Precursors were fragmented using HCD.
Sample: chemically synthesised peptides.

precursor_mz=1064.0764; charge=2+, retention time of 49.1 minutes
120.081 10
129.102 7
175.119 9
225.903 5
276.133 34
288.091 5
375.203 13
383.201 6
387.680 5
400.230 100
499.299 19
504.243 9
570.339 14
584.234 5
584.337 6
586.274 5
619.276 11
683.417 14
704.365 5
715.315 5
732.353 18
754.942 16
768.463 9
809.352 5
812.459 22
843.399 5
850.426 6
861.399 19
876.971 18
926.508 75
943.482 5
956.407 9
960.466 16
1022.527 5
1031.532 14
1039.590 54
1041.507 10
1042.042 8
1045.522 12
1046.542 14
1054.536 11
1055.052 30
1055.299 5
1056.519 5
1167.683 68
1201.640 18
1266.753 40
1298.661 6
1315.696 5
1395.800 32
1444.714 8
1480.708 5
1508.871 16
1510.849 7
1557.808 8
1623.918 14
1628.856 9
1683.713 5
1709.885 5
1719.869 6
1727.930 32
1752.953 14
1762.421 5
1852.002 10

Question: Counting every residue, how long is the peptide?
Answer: 19 residues.

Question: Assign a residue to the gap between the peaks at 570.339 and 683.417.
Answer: Between the peaks lies a gap of 113.078, matching leucine or isoleucine (L/I), for which the residue mass is 113.084.

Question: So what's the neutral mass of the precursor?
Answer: Multiplying (m/z − 1.00728) by 2 gives a neutral mass of 2126.138 Da.

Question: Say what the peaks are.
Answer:
400.23 → y4
926.51 → y9
1167.68 → y11
1039.59 → y10
1266.75 → y12
276.13 → b2
1395.80 → y13
1727.93 → b15
1055.05 → parent-18^2
812.46 → y8
499.30 → y5
861.40 → b7
876.97 → y16^2
732.35 → b6
1201.64 → b10
1508.87 → y14
754.94 → y14^2
960.47 → b8
570.34 → y6
1752.95 → y16
1623.92 → y15
683.42 → y7
375.20 → b3
619.28 → b5
120.08 → immonium F
1852.00 → y17
1628.86 → b14
175.12 → y1
504.24 → b4
1557.81 → b13
1444.71 → b12
383.20 → y4-17
1298.66 → b11-17
584.34 → y11^2
1315.70 → b11
1709.89 → b15-18
704.37 → a6
843.40 → b7-18

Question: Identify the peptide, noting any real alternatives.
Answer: FQVEDLEVKINEIAVPGAR - 99%

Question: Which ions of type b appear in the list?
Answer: b2, b3, b4, b5, b6, b7, b8, b10, b11, b12, b13, b14 and b15.

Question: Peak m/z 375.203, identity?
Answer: mz=375.203; ion=b3; description=the first 3 residues (FQV), charge 1+